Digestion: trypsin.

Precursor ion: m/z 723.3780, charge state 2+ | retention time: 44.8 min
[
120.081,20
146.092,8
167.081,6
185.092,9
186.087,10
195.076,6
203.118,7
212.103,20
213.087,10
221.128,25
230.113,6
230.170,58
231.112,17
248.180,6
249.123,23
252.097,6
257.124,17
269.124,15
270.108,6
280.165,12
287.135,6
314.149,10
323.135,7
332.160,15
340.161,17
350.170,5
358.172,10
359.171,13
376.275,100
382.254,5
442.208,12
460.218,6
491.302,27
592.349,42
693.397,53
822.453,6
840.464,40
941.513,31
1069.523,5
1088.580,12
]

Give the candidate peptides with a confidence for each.
AGQTFTFTTDK(tmt)
Reliability: 99%

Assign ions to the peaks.
120.081 = F immonium; 186.087 = internal GQ; 212.103 = internal QT-H2O; 221.128 = internal TF-CO; 230.113 = internal QT; 230.170 = intact tag; 231.112 = internal TF-H2O; 249.123 = internal TF; 257.124 = b3; 269.124 = internal GQT-H2O; 287.135 = internal GQT; 332.160 = internal TFT-H2O; 340.161 = b4-H2O; 350.170 = internal TFT; 358.172 = b4; 376.275 = y1; 491.302 = y2; 592.349 = y3; 693.397 = y4; 822.453 = y5-H2O; 840.464 = y5; 941.513 = y6; 1088.580 = y7

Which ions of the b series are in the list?
b3 and b4.

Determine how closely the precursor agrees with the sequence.
Calculated m/z 723.3773 implies an error of +0.9 ppm.

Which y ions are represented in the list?
y1, y2, y3, y4, y5, y6 and y7.